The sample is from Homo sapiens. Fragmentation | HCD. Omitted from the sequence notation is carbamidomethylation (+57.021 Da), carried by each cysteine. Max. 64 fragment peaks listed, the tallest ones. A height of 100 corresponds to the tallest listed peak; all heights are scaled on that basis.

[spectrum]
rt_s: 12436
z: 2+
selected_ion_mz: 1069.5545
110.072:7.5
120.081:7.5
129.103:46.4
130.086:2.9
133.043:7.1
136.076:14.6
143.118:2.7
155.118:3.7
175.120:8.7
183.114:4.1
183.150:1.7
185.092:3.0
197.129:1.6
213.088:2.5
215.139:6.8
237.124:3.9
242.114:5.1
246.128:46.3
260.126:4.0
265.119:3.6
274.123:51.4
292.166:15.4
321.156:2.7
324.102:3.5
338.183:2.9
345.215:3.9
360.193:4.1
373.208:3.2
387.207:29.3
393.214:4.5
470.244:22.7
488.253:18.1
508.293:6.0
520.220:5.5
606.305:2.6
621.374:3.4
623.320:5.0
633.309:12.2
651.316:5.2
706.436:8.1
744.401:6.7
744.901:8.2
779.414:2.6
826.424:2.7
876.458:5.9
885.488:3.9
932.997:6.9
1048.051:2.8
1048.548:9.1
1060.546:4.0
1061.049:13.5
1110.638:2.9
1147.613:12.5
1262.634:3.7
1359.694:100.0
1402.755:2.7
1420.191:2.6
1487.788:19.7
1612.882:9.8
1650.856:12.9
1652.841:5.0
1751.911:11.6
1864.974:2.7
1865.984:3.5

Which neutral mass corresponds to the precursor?
2137.094 Da [(m/z − 1.00728) × 2].

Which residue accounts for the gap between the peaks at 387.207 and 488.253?
Here the gap is 101.046, a match for threonine (T) with its residue mass of 101.048.

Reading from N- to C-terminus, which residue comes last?
Arginine, symbol R.

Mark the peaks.
- y11, 1359.694
- b2, 274.123
- a2, 246.128
- b3, 387.207
- b4-H2O, 470.244
- y12, 1487.788
- b4, 488.253
- internal YK, 292.166
- imm. Y, 136.076
- precursor-NH3^2, 1061.049
- y13, 1650.856
- y9, 1147.613
- b5-H2O, 633.309
- y14, 1751.911
- y8, 1048.548
- y1, 175.120
- y12^2+i, 744.901
- a1, 133.043
- y15^2, 932.997
- internal LT, 215.139
- y12^2, 744.401
- y4, 508.293
- b7, 876.458
- b5, 651.316
- y10-NH3^2, 623.320
- internal TYK, 393.214
- precursor-H2O^2, 1060.546
- internal TY-CO, 237.124
- y7, 885.488
- y10, 1262.634
- internal TY, 265.119
- y15+i, 1865.984
- y5, 621.374
- internal PD-CO, 185.092
- y2, 338.183
- y15, 1864.974
- y2-NH3, 321.156
- b6, 779.414
- internal PD, 213.088
- internal LT-H2O, 197.129

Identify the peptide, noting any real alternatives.
1. CLLTYKPDVYTYLGIYR, 99%

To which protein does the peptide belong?
UPF0696 protein C11orf68 (C11orf68, Q9H3H3), residues 240 to 256.

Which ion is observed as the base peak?
The ion at m/z 1359.694 is y11, corresponding to the last 11 residues (PDVYTYLGIYR), charge 1+.